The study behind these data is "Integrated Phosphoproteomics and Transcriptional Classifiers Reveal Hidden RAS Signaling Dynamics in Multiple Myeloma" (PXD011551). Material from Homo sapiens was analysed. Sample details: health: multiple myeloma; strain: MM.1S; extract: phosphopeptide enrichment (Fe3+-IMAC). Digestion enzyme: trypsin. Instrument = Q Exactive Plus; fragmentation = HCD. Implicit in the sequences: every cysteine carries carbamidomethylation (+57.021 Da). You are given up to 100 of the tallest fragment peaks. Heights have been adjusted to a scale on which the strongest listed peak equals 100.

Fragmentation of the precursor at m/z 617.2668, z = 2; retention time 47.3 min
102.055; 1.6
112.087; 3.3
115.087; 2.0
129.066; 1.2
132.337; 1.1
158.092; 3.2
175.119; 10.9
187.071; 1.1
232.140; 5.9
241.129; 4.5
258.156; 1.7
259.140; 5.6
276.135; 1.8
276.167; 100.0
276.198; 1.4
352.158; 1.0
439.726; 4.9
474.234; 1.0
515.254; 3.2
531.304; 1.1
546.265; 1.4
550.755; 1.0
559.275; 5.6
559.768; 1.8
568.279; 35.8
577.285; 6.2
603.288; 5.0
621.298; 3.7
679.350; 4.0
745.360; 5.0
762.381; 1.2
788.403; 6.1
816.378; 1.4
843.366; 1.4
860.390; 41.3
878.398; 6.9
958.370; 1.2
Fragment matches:
y1: 175.119
y2: 276.167
b2: 129.066
b5: 515.254
b8: 958.370
y1-NH3: 158.092
y2-H2O: 258.156
y2-NH3: 259.140
y4-H3PO4: 474.234
y5-H3PO4: 621.298
y7-H3PO4^2: 439.726
b7-H3PO4: 745.360
b8-H3PO4: 860.390
prec-H3PO4^2: 568.279
int. GE: 187.071
imm E: 102.055
imm R-NH3: 112.087
Rank 1: AGETRFT[+79.9663]DTR (98%)
Cleavages seen: 4 of 9
Protein: Elongation factor 2 (EEF2, P13639)
Protein positions: 51-60
Species: Homo sapiens
Neutral mass: 1232.519 Da